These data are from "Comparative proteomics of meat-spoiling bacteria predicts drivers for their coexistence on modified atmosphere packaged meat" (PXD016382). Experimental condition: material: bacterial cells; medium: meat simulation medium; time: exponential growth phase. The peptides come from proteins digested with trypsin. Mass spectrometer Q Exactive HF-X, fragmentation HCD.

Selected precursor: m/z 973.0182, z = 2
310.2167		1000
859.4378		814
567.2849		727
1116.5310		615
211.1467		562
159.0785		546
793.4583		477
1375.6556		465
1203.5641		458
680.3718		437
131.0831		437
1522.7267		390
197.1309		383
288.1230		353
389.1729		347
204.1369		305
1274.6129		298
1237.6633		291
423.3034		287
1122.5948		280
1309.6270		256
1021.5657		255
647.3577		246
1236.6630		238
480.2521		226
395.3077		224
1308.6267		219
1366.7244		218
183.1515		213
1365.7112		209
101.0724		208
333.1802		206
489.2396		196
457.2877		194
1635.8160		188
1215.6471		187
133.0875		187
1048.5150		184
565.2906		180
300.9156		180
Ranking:
  LPVLFTASPYYQGMMVK, high, 99%
Theoretical neutral mass: 1943.9889 Da
Observed mass: 1944.022 Da
Assigned peaks:
565.2906  y5
1116.5310  y9
1203.5641  y10
1274.6129  y11
1375.6556  y12
1522.7267  y13
1635.8160  y14
211.1467  b2
310.2167  b3
423.3034  b4
859.4378  y15-NH3++
183.1515  a2
395.3077  a4
457.2877  PVLF internal
101.0724  Imm-Q